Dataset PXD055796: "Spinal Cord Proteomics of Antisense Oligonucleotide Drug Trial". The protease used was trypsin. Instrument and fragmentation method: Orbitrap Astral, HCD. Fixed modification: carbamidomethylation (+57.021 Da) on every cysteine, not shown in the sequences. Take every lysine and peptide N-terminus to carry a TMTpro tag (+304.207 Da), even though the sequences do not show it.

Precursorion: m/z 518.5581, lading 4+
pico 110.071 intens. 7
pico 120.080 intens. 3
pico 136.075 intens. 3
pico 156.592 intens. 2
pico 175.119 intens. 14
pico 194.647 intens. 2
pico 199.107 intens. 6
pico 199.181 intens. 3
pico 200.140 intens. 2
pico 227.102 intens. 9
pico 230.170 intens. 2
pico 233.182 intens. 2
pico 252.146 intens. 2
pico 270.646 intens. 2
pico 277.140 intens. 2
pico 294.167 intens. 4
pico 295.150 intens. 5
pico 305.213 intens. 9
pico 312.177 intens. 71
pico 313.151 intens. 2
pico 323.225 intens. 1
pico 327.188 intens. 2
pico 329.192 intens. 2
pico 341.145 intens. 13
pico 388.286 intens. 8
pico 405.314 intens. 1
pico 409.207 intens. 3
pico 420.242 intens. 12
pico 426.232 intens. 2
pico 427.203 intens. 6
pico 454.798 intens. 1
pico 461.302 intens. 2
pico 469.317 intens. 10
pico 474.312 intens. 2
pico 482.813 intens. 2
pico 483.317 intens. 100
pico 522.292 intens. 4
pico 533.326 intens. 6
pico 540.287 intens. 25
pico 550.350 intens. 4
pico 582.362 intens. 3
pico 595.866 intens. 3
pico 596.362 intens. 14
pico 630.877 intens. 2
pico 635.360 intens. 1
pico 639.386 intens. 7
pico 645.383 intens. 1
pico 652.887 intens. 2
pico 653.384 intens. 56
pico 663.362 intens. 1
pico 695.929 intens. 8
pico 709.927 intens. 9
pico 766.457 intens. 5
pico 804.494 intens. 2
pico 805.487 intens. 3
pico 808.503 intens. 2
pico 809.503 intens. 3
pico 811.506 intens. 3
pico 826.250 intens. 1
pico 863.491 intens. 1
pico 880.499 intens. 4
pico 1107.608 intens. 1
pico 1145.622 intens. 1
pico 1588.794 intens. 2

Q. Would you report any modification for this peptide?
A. Negative.

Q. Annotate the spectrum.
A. y1+ +R 175.119, y2+ +H 312.177, y2++ 156.592, y3+ +D 427.203, y4+ +L 540.287, y4++ 270.646, y5++ +I 327.188, y6+ +L 766.457, y7+ +N 880.499, y7+++ 294.167, b1+ +D 420.242, b2+ +L 533.326, b3++ +K 483.317, b5++ +PE 596.362, b7++ +NL 709.927, y2-NH3+ 295.150, y5-H2O+ 635.360, b3-H2O++ 474.312, int PE-CO 199.107, int PE 227.102, int PEN 341.145, H immonium 110.071, cleaved tag 305.213

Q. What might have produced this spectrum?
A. DLKPENLILDHR [very strong, 99%]

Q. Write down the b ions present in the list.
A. b1, b2, b3, b5 and b7.

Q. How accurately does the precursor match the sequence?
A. We calculate m/z 518.5593, so the error is -2.4 ppm.

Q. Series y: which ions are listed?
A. y1, y2, y3, y4, y5, y6 and y7.

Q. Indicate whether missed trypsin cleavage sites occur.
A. There are none.